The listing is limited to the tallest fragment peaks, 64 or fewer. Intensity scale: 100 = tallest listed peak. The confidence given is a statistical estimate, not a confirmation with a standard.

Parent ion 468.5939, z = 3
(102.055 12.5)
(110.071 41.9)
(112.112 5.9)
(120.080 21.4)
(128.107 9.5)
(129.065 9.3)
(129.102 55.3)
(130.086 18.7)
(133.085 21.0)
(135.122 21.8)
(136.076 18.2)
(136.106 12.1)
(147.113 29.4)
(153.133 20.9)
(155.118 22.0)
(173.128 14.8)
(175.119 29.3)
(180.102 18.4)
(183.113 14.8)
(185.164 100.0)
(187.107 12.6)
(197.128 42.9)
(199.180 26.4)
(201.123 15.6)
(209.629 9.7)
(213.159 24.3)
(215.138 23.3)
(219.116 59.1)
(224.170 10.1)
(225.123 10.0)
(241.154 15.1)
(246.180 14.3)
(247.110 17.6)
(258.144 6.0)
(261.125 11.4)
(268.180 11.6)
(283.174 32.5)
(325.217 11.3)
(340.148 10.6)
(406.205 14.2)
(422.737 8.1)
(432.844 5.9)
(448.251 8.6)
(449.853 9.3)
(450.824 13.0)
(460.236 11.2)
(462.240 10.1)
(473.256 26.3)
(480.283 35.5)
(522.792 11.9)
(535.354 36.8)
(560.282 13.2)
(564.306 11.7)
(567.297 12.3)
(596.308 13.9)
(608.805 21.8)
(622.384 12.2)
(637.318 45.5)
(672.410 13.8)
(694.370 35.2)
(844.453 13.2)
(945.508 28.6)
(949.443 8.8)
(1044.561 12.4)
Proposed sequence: VIM(+15.99)VTGDHPITAK(+6.02)
Est. probability: 99%
Modifications: oxidation on M3 and a heavy SILAC label on K13 | Molecular formula: C55[13C]6H104N16O19S | Theoretical neutral mass: 1402.7586 Da | Error: +0.9 ppm | Intensity explained: 33% | Bonds covered: 9 of 12 | Neutral mass: 1402.760 Da | Residues whose order the peaks leave open: V1-I2, G6-D7, P9-I10
What each peak is: 185.164: a2, 110.071: immonium H, 535.354: y5, 945.508: y9, 473.256: y9(2+), 213.159: b2, 135.122: y1-H2O, 153.133: y1, 596.308: y11(2+), 672.410: y6, 844.453: y8, 136.106: y1-NH3, 522.792: y10(2+), 564.306: y11-CH4SO(2+), 268.180: y5(2+), 325.217: y3, 224.170: y2, 422.737: y8(2+), 258.144: internal-VTG

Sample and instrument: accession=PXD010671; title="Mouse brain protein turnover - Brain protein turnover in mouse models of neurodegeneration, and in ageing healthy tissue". The sample material stems from Mus musculus. The sample: medium: heavy lysine (13C6-lysine) diet. Proteolytic enzyme: trypsin. Precursors were fragmented using HCD; instrument: Q Exactive.